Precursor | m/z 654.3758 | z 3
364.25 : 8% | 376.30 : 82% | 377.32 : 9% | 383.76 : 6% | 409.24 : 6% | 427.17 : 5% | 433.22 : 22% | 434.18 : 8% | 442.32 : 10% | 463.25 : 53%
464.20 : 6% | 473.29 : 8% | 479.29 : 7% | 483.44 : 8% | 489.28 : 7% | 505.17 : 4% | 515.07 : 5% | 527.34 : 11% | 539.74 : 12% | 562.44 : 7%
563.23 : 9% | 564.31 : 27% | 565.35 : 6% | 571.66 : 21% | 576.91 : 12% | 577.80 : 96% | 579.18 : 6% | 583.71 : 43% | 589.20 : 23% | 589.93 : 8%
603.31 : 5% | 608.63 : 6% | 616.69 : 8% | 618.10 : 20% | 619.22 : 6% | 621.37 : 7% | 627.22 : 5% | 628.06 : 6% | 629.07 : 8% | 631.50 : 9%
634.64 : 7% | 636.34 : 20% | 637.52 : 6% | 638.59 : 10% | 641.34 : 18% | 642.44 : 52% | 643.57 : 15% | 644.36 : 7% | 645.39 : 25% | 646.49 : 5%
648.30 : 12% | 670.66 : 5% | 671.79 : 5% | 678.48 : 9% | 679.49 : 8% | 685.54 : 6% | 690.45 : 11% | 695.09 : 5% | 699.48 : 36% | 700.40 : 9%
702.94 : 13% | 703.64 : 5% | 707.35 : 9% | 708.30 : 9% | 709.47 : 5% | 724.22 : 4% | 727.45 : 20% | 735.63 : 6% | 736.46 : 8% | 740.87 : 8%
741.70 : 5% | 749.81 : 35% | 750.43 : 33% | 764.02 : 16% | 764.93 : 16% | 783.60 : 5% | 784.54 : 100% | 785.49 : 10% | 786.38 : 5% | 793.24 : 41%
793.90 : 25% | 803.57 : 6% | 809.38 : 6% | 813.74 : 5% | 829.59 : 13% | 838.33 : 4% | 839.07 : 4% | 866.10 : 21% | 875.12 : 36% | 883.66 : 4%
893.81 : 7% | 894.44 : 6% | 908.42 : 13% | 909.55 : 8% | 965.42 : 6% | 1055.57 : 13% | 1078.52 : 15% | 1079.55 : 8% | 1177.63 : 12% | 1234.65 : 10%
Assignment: VLPVGDEVVGIVGYTSK[+229.1629] - firm
Modified residues: a TMT 6/10/11-plex tag on K17; Elemental formula: C87[13C]4H150N19[15N]O27; Calculated monoisotopic mass: 1960.1084 Da; Matched intensity: 46%; Bonds covered: 11 of 16; Source protein: 5'-nucleotidase (NT5E, P21589); Protein positions: 163-179
Fragment annotation:
y4++ 364.25
y1 376.30
y1 M+1 377.32
b4 409.24
y6++ 442.32
y2 463.25
y2 M+1 464.20
y8++ 527.34
b11++ 539.74
b6-H2O 563.23
y3 564.31
y3 M+1 565.35
y9++ 576.91
b12++ 589.20
b13++ or y10-NH3++ 618.10
b14++ 699.48
y4 727.45
b15-H2O++ 740.87
b15++ 749.81
y5 or b16-H2O++ 784.54
b16++ 793.24
b8 809.38
y15-H2O++ 866.10
y15++ 875.12
b9 908.42
b9 M+1 909.55
b10 965.42
b11 1078.52
b11 M+1 1079.55
b12 1177.63
b13 1234.65

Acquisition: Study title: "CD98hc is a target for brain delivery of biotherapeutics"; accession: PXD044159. Organism: Homo sapiens. Protease for the digest: trypsin. MS2 spectra: CID, acquired on Orbitrap Fusion. Fragment masses are of low resolution, good to about 0.5 m/z.